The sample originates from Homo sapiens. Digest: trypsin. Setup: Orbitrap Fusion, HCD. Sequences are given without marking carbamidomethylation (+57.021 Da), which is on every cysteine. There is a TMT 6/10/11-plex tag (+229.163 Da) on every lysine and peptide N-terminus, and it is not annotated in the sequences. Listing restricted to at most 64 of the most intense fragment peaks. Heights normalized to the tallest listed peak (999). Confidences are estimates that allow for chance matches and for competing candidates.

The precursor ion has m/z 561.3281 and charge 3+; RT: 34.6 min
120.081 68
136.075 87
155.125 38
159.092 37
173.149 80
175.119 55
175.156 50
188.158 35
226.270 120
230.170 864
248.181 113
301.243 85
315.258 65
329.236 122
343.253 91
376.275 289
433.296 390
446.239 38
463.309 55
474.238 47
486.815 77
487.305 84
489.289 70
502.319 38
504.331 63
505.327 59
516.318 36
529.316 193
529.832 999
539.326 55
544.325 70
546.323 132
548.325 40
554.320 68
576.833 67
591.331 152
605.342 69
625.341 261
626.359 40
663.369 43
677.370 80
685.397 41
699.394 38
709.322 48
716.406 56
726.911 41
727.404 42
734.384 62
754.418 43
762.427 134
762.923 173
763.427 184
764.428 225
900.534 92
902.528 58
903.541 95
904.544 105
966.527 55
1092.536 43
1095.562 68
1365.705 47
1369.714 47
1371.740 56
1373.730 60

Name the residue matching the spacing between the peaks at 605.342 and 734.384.
The gap equals 129.042 and corresponds to glutamate (E), which has a residue mass of 129.043.

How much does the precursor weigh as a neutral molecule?
(m/z − 1.00728) × 3 = 1680.962 Da.

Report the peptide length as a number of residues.
Residues: 9.

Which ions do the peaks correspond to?
376.28: y1 +K; 433.30: y2 +G; 548.33: y3 +N(+0.98); 605.34: y4 +G; 734.38: y5 +E; 546.32: y6 2+ +K; 677.37: y8 2+ +FD; 329.24: b1 +V; 591.33: b3 +FD; 625.34: b7 2+; 301.24: a1; 544.33: internal-KEG; 120.08: Imm-F; 230.17: tag ion

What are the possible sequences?
VFDKEGN(+0.98)GK
How sure: confident